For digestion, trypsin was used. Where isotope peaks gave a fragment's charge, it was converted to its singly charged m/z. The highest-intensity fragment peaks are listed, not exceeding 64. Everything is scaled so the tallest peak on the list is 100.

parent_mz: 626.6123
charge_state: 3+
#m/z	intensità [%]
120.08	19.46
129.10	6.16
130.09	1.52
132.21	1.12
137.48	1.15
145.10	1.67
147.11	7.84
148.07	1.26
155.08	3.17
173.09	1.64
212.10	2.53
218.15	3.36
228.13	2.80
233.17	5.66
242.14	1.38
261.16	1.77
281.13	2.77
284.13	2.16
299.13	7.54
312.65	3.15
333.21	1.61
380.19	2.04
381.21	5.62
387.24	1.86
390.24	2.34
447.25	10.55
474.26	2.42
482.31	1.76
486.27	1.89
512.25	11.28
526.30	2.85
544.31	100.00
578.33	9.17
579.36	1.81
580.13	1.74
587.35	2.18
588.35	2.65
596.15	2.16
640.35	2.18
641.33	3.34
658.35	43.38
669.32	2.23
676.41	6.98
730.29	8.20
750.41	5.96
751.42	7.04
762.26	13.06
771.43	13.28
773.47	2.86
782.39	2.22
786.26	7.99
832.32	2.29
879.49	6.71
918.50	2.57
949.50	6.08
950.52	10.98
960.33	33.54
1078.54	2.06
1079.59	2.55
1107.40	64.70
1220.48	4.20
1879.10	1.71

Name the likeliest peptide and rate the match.
CDM[+15.9949]YAKCEFLNPGGSVK
Assignment confidence: very high, 99%

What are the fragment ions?
544.31 is y6, 1107.40 is b9, 658.35 is y7, 960.33 is b8, 120.08 is Imm-F, 771.43 is y8, 447.25 is y5, 147.11 is y1, 299.13 is internal PGGS, 129.10 is y1-H2O, 233.17 is internal FL-CO, 1220.48 is b10, 641.33 is y7-NH3, 155.08 is internal PG, 526.30 is y6-H2O, 228.13 is internal LN, 918.50 is y9, 212.10 is internal NP, 390.24 is y4, 640.35 is y7-H2O, 261.16 is internal FL, 333.21 is y3, 130.09 is y1-NH3